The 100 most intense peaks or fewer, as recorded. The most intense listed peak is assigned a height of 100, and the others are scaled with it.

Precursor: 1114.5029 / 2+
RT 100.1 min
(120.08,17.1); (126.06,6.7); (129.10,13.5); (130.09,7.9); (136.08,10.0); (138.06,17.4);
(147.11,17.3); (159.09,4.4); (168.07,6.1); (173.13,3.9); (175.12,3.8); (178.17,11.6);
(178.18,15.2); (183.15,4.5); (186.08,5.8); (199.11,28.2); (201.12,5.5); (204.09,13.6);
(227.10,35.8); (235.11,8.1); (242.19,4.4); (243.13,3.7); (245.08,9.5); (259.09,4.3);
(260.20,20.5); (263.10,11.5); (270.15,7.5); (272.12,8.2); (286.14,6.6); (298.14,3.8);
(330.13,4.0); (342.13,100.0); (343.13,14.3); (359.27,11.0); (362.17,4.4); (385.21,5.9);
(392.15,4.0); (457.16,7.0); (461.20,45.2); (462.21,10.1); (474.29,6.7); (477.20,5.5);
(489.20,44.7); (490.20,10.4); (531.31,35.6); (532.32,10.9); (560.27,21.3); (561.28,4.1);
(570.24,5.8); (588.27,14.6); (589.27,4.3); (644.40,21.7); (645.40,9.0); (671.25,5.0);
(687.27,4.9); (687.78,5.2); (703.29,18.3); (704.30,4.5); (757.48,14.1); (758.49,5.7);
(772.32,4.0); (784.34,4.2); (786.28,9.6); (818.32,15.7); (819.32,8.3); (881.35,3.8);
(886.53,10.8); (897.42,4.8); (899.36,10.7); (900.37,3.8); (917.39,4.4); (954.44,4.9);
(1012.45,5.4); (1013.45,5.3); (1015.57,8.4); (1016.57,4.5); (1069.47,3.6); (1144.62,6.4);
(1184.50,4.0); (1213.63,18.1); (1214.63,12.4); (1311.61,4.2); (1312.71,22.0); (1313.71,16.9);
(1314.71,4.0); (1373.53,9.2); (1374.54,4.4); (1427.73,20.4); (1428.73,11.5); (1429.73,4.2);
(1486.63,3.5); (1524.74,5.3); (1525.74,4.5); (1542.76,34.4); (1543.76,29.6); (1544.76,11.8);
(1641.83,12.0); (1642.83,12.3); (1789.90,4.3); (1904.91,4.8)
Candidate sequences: {"PEDFVDDVS(ph)EEELLGDVLK": "99%"}
Formula: C94H147N20O40P; Error: +4.1 ppm; Explained intensity: 80%; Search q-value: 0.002
Fragment matches: 120.08 -> immonium F | 129.10 -> y1-H2O | 130.09 -> y1-NH3 | 147.11 -> y1 | 199.11 -> a2 | 227.10 -> b2 | 235.11 -> internal-DF-CO | 242.19 -> y2-H2O | 243.13 -> internal-EL | 245.08 -> internal-ED | 259.09 -> internal-EE | 260.20 -> y2 | 263.10 -> internal-DF | 272.12 -> internal-GDV | 286.14 -> internal-LGD | 330.13 -> internal-VDD | 342.13 -> b3 | 343.13 -> b3 isotope | 359.27 -> y3 | 362.17 -> internal-DFV | 385.21 -> internal-LGDV | 392.15 -> internal-EDF | 461.20 -> a4 | 462.21 -> a4 isotope | 474.29 -> y4 | 477.20 -> internal-DFVD | 489.20 -> b4 | 490.20 -> b4 isotope | 531.31 -> y5 | 532.32 -> y5 isotope | 560.27 -> a5 | 561.28 -> a5 isotope | 588.27 -> b5 | 589.27 -> b5 isotope | 644.40 -> y6 | 645.40 -> y6 isotope | 703.29 -> b6 | 704.30 -> b6 isotope | 757.48 -> y7 | 758.49 -> y7 isotope | 818.32 -> b7 | 819.32 -> b7 isotope | 886.53 -> y8 | 917.39 -> b8 | 1015.57 -> y9 | 1016.57 -> y9 isotope | 1144.62 -> y10 | 1213.63 -> y11-H3PO4 | 1214.63 -> y11-H3PO4 isotope | 1311.61 -> y11 | 1312.71 -> y12-H3PO4 | 1313.71 -> y12-H3PO4 isotope | 1314.71 -> y12-H3PO4 2nd isotope | 1373.53 -> b12-H3PO4 | 1374.54 -> b12-H3PO4 isotope | 1427.73 -> y13-H3PO4 | 1428.73 -> y13-H3PO4 isotope | 1429.73 -> y13-H3PO4 2nd isotope | 1486.63 -> b13-H3PO4 | 1542.76 -> y14-H3PO4 | 1543.76 -> y14-H3PO4 isotope | 1544.76 -> y14-H3PO4 2nd isotope | 1641.83 -> y15-H3PO4 | 1642.83 -> y15-H3PO4 isotope

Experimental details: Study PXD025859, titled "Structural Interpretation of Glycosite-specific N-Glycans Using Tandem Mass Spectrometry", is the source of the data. Recorded for this sample: organism: Mus musculus; material: brain; treatment: sialidase. Digestion was done with trypsin. The instrument in this experiment was Orbitrap Fusion Lumos; ions were fragmented by HCD.